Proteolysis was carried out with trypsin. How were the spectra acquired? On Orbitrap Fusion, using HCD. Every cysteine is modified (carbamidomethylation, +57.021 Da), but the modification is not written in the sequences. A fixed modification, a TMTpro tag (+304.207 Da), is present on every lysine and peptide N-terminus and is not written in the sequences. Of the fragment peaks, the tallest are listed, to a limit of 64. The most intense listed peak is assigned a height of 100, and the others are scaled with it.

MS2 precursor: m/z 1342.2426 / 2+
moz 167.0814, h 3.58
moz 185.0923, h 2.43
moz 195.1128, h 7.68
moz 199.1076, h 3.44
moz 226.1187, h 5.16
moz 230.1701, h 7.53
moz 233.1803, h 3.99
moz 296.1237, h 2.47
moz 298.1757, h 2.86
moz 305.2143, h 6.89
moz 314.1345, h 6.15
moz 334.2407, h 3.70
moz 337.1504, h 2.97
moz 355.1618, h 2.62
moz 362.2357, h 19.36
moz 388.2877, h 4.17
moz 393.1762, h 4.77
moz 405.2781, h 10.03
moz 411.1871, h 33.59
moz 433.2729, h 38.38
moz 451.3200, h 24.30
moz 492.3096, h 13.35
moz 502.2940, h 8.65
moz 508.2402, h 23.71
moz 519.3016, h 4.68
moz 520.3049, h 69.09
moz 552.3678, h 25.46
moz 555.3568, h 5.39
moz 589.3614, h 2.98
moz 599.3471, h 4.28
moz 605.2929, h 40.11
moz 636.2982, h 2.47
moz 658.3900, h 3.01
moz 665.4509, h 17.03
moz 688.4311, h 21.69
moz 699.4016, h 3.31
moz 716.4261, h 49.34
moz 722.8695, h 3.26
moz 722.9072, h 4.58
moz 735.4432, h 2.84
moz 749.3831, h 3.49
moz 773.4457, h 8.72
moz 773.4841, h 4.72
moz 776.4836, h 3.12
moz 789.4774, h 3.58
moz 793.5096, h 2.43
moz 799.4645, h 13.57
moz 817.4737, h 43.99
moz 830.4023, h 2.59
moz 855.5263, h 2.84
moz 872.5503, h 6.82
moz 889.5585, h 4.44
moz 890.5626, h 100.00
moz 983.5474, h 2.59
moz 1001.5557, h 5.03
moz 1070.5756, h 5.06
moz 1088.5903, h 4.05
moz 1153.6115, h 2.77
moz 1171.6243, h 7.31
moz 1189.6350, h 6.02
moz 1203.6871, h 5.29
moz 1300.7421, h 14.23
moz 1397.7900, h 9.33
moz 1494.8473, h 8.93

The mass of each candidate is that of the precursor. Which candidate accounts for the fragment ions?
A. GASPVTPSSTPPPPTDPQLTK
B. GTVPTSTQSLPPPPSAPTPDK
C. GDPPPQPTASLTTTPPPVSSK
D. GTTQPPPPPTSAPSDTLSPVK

Choice A (GASPVTPSSTPPPPTDPQLTK).

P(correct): 99%
Fragment annotation: {"y5": 890.5626, "b3": 520.3049, "b5": 716.4261, "b6": 817.4737, "internal PPPPTD": 605.2929, "b2": 433.2729, "internal PPTD": 411.1871, "y2": 552.3678, "y1": 451.3200, "internal PPPTD": 508.2402, "a5": 688.4311, "b1": 362.2357, "y3": 665.4509, "y9": 1300.7421, "b6-18": 799.4645, "a3": 492.3096, "a2": 405.2781, "y10": 1397.7900, "y11": 1494.8473, "b3-18": 502.2940, "internal PP": 195.1128, "b10-18": 1171.6243, "cleaved tag": 305.2143, "y5-18": 872.5503, "internal PTD": 314.1345, "b10": 1189.6350, "y8": 1203.6871, "internal PQ": 226.1187, "b9-18": 1070.5756, "b8": 1001.5557, "b4-18": 599.3471, "b9": 1088.5903, "a1": 334.2407, "internal SP-18": 167.0814, "a6": 789.4774, "internal TP": 199.1076, "y10(2+)": 699.4016, "y4-17": 776.4836, "internal PVT": 298.1757, "b8-18": 983.5474, "internal PPTDPQ": 636.2982, "internal PTD-18": 296.1237, "internal SP": 185.0923, "y4": 793.5096}